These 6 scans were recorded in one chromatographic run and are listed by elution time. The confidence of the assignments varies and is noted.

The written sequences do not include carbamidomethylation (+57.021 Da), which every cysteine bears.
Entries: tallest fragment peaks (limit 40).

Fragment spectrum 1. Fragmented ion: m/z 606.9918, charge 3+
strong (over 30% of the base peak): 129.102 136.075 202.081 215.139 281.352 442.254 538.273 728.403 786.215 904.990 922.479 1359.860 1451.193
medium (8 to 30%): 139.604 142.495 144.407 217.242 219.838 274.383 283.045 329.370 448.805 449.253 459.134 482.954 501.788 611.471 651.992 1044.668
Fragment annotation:
728.403 → y8
922.479 → y10 +GH
202.081 → b2 +SN
Hits:
- SNVNGGAIAIGHPLGASGAR [0.60]
Neutral mass: 1817.954 Da

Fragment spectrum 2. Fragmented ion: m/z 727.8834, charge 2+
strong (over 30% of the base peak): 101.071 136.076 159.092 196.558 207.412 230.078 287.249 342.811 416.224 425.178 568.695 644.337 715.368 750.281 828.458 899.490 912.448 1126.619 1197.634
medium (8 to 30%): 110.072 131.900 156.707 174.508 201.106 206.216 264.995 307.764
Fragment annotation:
416.224 → y4
644.337 → y6 +VE
715.368 → y7 +A
828.458 → y8 +I
899.490 → y9 +A
1126.619 → y12 +GGL
425.178 → b6-H2O
Hits:
- EAGAGGLAIAVEGPSR [0.90]
PTMs: none
Precursor mass error: -0.2 ppm
Protein match: Filamin B (FLNB, A0A671XTP3)
Neutral mass: 1453.752 Da

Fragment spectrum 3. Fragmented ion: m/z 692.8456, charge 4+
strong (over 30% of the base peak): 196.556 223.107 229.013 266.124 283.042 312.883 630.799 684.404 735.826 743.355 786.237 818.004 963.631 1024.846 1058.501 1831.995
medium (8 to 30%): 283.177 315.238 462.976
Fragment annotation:
266.124 → b2 +HQ
630.799 → b11(2+)
743.355 → b13(2+) +PQ
Hits:
- HQSEIRPGEPEPQILDFQTQQYK [0.60]
Neutral mass: 2767.353 Da

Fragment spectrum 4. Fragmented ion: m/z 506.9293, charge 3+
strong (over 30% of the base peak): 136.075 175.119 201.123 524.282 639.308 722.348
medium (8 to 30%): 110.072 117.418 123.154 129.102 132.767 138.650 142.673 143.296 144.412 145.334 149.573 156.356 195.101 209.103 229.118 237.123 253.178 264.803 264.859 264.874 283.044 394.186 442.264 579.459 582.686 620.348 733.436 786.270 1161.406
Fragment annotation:
175.119 → y1 +R
524.282 → y4 +TTF
639.308 → y5 +D
209.103 → b2 +AH
394.186 → b4 +QG
620.348 → b6 +LL
733.436 → b7 +L
722.348 → y6-CH4SO
110.072 → Imm-H
Hits:
- AHQGLLLM(+15.99)DTTFR [0.99]
PTMs: oxidation on M8
Precursor mass error: +0.0 ppm
Protein match: Pyruvate carboxylase (PC, A0A671YZ76)
Neutral mass: 1517.766 Da

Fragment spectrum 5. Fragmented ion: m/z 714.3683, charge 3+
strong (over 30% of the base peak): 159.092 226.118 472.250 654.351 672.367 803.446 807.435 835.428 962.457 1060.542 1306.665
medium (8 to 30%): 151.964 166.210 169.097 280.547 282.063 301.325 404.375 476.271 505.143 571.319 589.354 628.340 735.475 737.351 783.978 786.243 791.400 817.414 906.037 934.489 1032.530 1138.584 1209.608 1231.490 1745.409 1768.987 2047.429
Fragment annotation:
476.271 → y4
589.354 → y5 +I
803.446 → y7 +DV
934.489 → y8 +M
1138.584 → y10 +GF
1209.608 → y11 +A
1306.665 → y12 +P
472.250 → b4
571.319 → b5 +V
672.367 → b6 +T
835.428 → b7 +Y
1060.542 → b10 +PAG
654.351 → b6-H2O
817.414 → b7-H2O
807.435 → a7
169.097 → int. PA
226.118 → int. PAG
Hits:
- VRTDVTYPAGFMDVISIEK [0.99]
PTMs: none
Precursor mass error: -2.0 ppm
Protein match: 40S ribosomal protein S4 (RPS4Y2, A0A671VF40)
Neutral mass: 2140.083 Da

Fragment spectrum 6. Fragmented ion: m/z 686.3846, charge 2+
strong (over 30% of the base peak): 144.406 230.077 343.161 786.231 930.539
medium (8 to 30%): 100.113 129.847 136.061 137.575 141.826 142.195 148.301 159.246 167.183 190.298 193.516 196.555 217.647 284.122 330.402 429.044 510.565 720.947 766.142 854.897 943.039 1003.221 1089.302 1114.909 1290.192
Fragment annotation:
930.539 → y8
230.077 → b2 +ND
343.161 → b3 +L
Hits:
- NDLVPAFQNLLK [0.90]
PTMs: none
Precursor mass error: -0.8 ppm
Protein match: Protein phosphatase 2, regulatory subunit A, beta b (PPP2R1B, A0A671WF64)
Neutral mass: 1370.755 Da

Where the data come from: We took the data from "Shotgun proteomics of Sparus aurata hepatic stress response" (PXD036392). This one is from Sparus aurata. Liver proteins extracted in urea/thiourea/CHAPS, cleaned up, SP3 digestion with Trypsin/LysC; 500 ng peptides on nanoLC (50 cm C18 EASY-Spray) coupled to Q Exactive, positive-mode DDA top-10 HCD, label-free. Digestion of the proteins employed trypsin. What were the spectra measured on? Q Exactive.